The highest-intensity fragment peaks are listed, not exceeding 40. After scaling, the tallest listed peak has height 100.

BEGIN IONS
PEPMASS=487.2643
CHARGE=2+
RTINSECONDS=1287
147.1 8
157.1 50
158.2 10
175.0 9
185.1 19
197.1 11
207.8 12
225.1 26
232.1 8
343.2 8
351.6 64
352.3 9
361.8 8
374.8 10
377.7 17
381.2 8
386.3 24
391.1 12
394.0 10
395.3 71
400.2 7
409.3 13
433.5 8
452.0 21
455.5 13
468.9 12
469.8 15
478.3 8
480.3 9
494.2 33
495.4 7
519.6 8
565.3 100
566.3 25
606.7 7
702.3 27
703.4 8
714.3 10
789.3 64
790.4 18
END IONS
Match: ALSHAYVGR (99%)
Mods: none | Molecular formula: C43H68N14O12 | Mass error: -0.1 ppm | Intensity explained: 72% | Backbone bonds with an ion: 7 of 8 | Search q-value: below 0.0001 | Protein match: Large ribosomal subunit protein bL20 (rplT, D6GPX6) | Species: Filifactor alocis
Fragment ions: {"175.0": "y_1+", "232.1": "y_2+", "494.2": "y_4+", "565.3": "y_5+", "702.3": "y_6+", "351.6": "y_6++", "789.3": "y_7+", "395.3": "y_7++", "452.0": "y_8++", "185.1": "b_2+", "409.3": "b_4+", "480.3": "b_5+", "400.2": "b_8++", "157.1": "a_2+", "381.2": "a_4+", "714.3": "a_7+", "478.3": "prec-H2O++", "495.4": "y_4+ isotope", "566.3": "y_5+ isotope", "703.4": "y_6+ isotope", "790.4": "y_7+ isotope"}

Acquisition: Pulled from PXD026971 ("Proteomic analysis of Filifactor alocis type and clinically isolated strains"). The sample under study is from Filifactor alocis. Proteins were subjected to digestion with trypsin. The peptide ions were fragmented by HCD; the mass spectrometer was Orbitrap Fusion. MS2 resolution: low (0.5 m/z tolerance).